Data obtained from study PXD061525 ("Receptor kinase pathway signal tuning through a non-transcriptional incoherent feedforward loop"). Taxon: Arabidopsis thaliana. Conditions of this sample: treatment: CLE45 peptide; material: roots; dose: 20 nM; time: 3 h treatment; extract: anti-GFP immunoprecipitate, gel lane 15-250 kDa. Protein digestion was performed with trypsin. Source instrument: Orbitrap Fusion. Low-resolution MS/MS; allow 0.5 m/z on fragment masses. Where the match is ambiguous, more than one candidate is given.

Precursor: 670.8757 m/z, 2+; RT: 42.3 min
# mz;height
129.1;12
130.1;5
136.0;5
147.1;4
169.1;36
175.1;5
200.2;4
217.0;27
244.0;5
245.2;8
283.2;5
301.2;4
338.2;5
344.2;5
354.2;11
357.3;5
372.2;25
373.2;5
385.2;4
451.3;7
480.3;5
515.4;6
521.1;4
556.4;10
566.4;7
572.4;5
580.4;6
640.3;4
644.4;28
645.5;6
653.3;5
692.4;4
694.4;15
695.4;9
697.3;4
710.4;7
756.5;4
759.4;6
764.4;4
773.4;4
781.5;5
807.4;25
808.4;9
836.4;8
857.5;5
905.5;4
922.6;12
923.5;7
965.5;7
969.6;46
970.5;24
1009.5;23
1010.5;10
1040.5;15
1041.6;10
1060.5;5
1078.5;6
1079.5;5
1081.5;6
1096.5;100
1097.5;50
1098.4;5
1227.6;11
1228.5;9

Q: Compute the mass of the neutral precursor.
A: Computed: 1339.737 Da. Method: (m/z − 1.00728) × 2.

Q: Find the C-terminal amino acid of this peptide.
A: Lysine (K).

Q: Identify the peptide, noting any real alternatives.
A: DGKAPIDPSSLIK
Est. probability: 98%

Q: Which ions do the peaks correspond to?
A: y(1)-H2O (129.1) | y(1) (147.1) | b(3)-H2O (283.2) | b(3) (301.2) | a(4) (344.2) | b(4)-H2O (354.2) | b(4) (372.2) | b(5)-H2O (451.3) | y(6) (644.4) | y(6)+i (645.5) | b(7) (697.3) | y(7) (759.4) | y(9) (969.6) | y(9)+i (970.5) | y(10) (1040.5) | y(10)+i (1041.6) | b(11) (1081.5)

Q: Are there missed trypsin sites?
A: The enzyme failed to cut after K3, giving a count of 1.

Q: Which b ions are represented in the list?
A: b3, b4, b7 and b11.

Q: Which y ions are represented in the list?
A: y1, y6, y7, y9 and y10.

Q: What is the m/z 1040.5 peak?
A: m/z 1040.5 is assigned as y(10), that is, the last 10 residues (APIDPSSLIK), charge 1+.